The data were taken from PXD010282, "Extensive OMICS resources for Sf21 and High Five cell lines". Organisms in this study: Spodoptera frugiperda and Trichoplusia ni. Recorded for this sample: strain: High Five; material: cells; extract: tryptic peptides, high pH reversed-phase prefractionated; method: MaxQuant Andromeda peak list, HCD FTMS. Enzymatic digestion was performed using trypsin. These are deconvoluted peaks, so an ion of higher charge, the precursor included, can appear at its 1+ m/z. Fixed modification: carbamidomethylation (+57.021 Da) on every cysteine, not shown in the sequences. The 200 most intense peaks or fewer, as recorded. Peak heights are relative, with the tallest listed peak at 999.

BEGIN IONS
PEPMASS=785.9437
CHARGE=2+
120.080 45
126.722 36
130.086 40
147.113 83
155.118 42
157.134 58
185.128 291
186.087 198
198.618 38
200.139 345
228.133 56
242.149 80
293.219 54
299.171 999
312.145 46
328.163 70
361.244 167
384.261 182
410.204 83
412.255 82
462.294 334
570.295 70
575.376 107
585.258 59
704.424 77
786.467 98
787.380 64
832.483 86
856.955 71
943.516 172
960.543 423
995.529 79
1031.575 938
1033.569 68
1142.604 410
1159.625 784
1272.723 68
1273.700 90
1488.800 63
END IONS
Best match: IANIQAQQEITTLK
P(correct): 0.99
Runners-up: n/a
Modifications: none
Precursor mass error: +0.1 ppm
Share of listed intensity explained: 86%
Bonds covered: 11 of 13
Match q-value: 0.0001
Protein: Dynactin subunit 1 (LOC113492373, A0A7E5VBP3)
Organism: Trichoplusia ni
Residues whose order the peaks leave open: I1-A2, T12-L13
Annotated peaks:
y1-NH3	130.086
y1	147.113
a2	157.134
b2	185.128
AN internal	186.087
NI-CO internal	200.139
NI internal	228.133
IQ internal	242.149
b3	299.171
QAQ internal	328.163
y3	361.244
a4	384.261
b4	412.255
y4	462.294
y5	575.376
y6	704.424
y7	832.483
y8-NH3	943.516
y8	960.543
y9	1031.575
y10-NH3	1142.604
y10	1159.625
y11	1272.723